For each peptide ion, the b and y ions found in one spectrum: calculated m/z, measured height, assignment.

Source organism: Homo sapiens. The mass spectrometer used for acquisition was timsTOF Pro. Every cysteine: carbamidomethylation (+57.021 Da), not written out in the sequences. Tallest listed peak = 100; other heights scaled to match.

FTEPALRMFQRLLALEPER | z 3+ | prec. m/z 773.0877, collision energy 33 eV
401.214 | 84 "y3"; 408.224 | 88 "b7++"; 689.358 | 100 "b11++"; 745.900 | 92 "b12++"; 815.441 | 84 "b7"; 827.462 | 94 "y7"; 837.961 | 81 "b14++"; 940.546 | 73 "y8"

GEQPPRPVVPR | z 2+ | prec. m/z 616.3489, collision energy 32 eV
272.172 | 49 "y2"; 315.130 | 100 "b3"; 371.240 | 85 "y3"; 470.309 | 36 "y4"; 567.361 | 51 "y5"; 665.337 | 64 "b6"; 762.389 | 59 "b7"; 820.515 | 35 "y7"
861.458 | 36 "b8"; 917.568 | 35 "y8"; 960.526 | 43 "b9"

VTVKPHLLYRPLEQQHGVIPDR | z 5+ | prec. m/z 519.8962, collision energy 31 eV
387.199 | 59 "y3"; 397.219 | 75 "y7++"; 461.249 | 27 "y8++"; 500.283 | 100 "y4"; 525.278 | 37 "y9++"; 526.319 | 43 "b9++"; 599.351 | 39 "y5"; 646.341 | 49 "y11++"
656.373 | 72 "y6"; 662.398 | 18 "b6"; 694.868 | 39 "y12++"; 773.959 | 47 "b13++"; 793.432 | 40 "y7"; 854.450 | 39 "y14++"; 902.017 | 59 "b15++"; 910.992 | 74 "y15++"
921.490 | 23 "y8"; 967.534 | 34 "y16++"; 1036.063 | 38 "y17++"; 1049.549 | 24 "y9"; 1084.590 | 21 "y18++"; 1153.660 | 47 "b20++"

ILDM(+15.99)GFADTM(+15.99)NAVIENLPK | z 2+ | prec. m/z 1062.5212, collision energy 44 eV
244.166 | 100 "y2"; 342.202 | 56 "b3"; 471.293 | 99 "y4"; 489.238 | 14 "b4"; 546.259 | 56 "b5"; 600.335 | 14 "y5"; 693.328 | 63 "b6"; 713.419 | 29 "y6"
764.365 | 72 "b7"; 879.392 | 87 "b8"; 883.525 | 15 "y8"; 997.568 | 13 "y9"; 1144.603 | 56 "y10"; 1411.623 | 88 "b13"; 1578.783 | 38 "y14"

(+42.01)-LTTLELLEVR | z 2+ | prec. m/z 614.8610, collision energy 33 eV
257.150 | 30 "b2"; 274.187 | 38 "y2"; 358.197 | 14 "b3"; 403.230 | 20 "y3"; 471.281 | 19 "b4"; 516.314 | 29 "y4"; 600.324 | 31 "b5"; 629.398 | 33 "y5"
713.408 | 13 "b6"; 758.441 | 100 "y6"; 871.525 | 41 "y7"; 972.572 | 76 "y8"; 1073.620 | 19 "y9"

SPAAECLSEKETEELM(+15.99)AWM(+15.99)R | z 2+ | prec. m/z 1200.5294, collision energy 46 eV
456.209 | 13 "b5"; 508.234 | 51 "y3"; 579.271 | 41 "y4"; 616.240 | 53 "b6"; 945.398 | 41 "b9"; 968.433 | 26 "y7"; 1073.493 | 38 "b10"; 1198.523 | 12 "y9"
1202.536 | 100 "b11"; 1674.753 | 10 "b15"

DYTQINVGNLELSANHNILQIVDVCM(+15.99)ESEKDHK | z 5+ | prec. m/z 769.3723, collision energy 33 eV
279.098 | 80 "b2"; 284.172 | 71 "y2"; 372.188 | 56 "y6++"; 380.145 | 66 "b3"; 399.199 | 52 "y3"; 508.204 | 53 "b4"; 510.227 | 33 "y8++"; 527.294 | 58 "y4"
590.242 | 25 "y9++"; 621.288 | 66 "b5"; 639.776 | 51 "y10++"; 656.336 | 30 "y5"; 697.290 | 94 "y11++"; 735.331 | 46 "b6"; 743.368 | 22 "y6"; 746.824 | 53 "y12++"
803.366 | 100 "y13++"; 834.399 | 8 "b7"; 867.395 | 50 "y14++"; 872.411 | 31 "y7"; 891.421 | 53 "b8"; 923.937 | 43 "y15++"; 980.479 | 26 "y16++"; 998.990 | 44 "b18++"
1005.464 | 54 "b9"; 1019.446 | 21 "y8"; 1037.501 | 33 "y17++"; 1055.532 | 45 "b19++"; 1106.030 | 47 "y18++"; 1118.548 | 54 "b10"; 1119.561 | 61 "b20++"; 1163.052 | 59 "y19++"
1179.477 | 8 "y9"; 1242.086 | 38 "y21++"; 1298.628 | 22 "y22++"; 1360.674 | 8 "b12"; 1363.150 | 23 "y23++"; 1419.692 | 50 "y24++"

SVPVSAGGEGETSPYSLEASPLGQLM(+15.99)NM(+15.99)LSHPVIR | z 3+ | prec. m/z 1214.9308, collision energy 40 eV
383.229 | 61 "b4"; 470.261 | 82 "b5"; 484.324 | 90 "y4"; 541.298 | 100 "b6"; 655.341 | 54 "b8"; 708.415 | 21 "y6"; 764.392 | 90 "y13++"; 784.384 | 31 "b9"
869.461 | 91 "y15++"; 912.977 | 16 "y16++"; 948.495 | 76 "y17++"; 970.448 | 49 "b11"; 1013.016 | 87 "y18++"; 1069.558 | 51 "y19++"; 1071.495 | 61 "b12"; 1158.527 | 52 "b13"
1229.613 | 67 "y10"; 1243.133 | 37 "y22++"; 1337.172 | 15 "y24++"; 1430.204 | 64 "y26++"; 1551.747 | 45 "y29++"; 1630.782 | 37 "y31++"

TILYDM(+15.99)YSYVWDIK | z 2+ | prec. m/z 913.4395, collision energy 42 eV
215.139 | 100 "b2"; 328.223 | 70 "b3"; 375.224 | 37 "y3"; 561.303 | 49 "y4"; 606.313 | 22 "b5"; 660.372 | 44 "y5"; 753.349 | 29 "b6"; 823.435 | 67 "y6"
910.467 | 25 "y7"; 916.412 | 34 "b7"; 1073.530 | 88 "y8"; 1335.593 | 67 "y10"

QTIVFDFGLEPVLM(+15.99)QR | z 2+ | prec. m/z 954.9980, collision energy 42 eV
230.114 | 29 "b2"; 343.198 | 35 "b3"; 442.266 | 41 "b4"; 450.213 | 33 "y3"; 563.297 | 52 "y4"; 589.334 | 100 "b5"; 662.365 | 20 "y5"; 704.361 | 27 "b6"
759.418 | 9 "y6"; 851.430 | 23 "b7"; 888.461 | 38 "y7"; 1001.545 | 30 "y8"; 1021.535 | 21 "b9"; 1058.566 | 24 "y9"; 1150.578 | 21 "b10"; 1205.635 | 9 "y10"
1320.662 | 76 "y11"; 1346.699 | 24 "b12"; 1467.730 | 50 "y12"; 1566.798 | 9 "y13"

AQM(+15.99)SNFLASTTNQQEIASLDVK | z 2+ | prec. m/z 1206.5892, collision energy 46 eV
246.181 | 38 "y2"; 347.138 | 6 "b3"; 361.208 | 46 "y3"; 434.170 | 31 "b4"; 474.292 | 64 "y4"; 548.213 | 51 "b5"; 561.324 | 74 "y5"; 632.361 | 100 "y6"
695.282 | 47 "b6"; 745.445 | 45 "y7"; 808.366 | 58 "b7"; 874.488 | 6 "y8"; 879.403 | 27 "b8"; 966.435 | 25 "b9"; 1002.547 | 24 "y9"; 1067.483 | 31 "b10"
1130.605 | 30 "y10"; 1168.530 | 17 "b11"; 1244.648 | 26 "y11"; 1282.573 | 12 "b12"; 1345.696 | 14 "y12"; 1410.632 | 30 "b13"; 1446.743 | 7 "y13"; 1533.776 | 24 "y14"
1604.813 | 7 "y15"

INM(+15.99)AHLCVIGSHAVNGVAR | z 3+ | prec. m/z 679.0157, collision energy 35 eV
228.134 | 33 "b2"; 246.156 | 34 "y2"; 345.224 | 25 "y3"; 375.170 | 28 "b3"; 402.246 | 54 "y4"; 428.694 | 30 "b7++"; 446.207 | 25 "b4"; 484.257 | 37 "y10++"
516.289 | 26 "y5"; 540.799 | 34 "y11++"; 583.266 | 25 "b5"; 615.357 | 85 "y6"; 670.349 | 36 "y13++"; 675.326 | 48 "b12++"; 686.394 | 100 "y7"; 696.350 | 16 "b6"
726.891 | 35 "y14++"; 795.420 | 41 "y15++"; 823.453 | 55 "y8"; 830.939 | 24 "y16++"; 856.380 | 13 "b7"; 895.445 | 41 "b17++"; 904.456 | 13 "y17++"; 910.485 | 25 "y9"
930.964 | 26 "b18++"; 955.449 | 22 "b8"; 961.478 | 26 "y18++"; 967.507 | 20 "y10"; 1068.533 | 28 "b9"; 1080.591 | 23 "y11"; 1179.659 | 13 "y12"; 1212.586 | 38 "b11"
1339.690 | 14 "y13"; 1349.645 | 20 "b12"; 1452.774 | 30 "y14"

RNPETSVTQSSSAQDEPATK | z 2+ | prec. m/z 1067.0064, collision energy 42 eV
271.151 | 100 "b2"; 319.198 | 51 "y3"; 416.250 | 77 "y4"; 497.247 | 64 "b4"; 545.293 | 16 "y5"; 660.320 | 77 "y6"; 859.416 | 67 "y8"; 1013.501 | 66 "b9"

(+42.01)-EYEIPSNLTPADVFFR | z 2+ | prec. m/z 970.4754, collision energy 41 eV
322.187 | 23 "y2"; 335.124 | 63 "b2"; 464.166 | 100 "b3"; 469.256 | 23 "y3"; 568.324 | 35 "y4"; 577.250 | 58 "b4"; 683.351 | 31 "y5"; 851.441 | 35 "y7"
875.378 | 17 "b7"; 952.489 | 6 "y8"; 988.462 | 30 "b8"; 1065.573 | 28 "y9"; 1089.510 | 11 "b9"; 1179.616 | 22 "y10"; 1257.600 | 30 "b11"; 1363.700 | 31 "y12"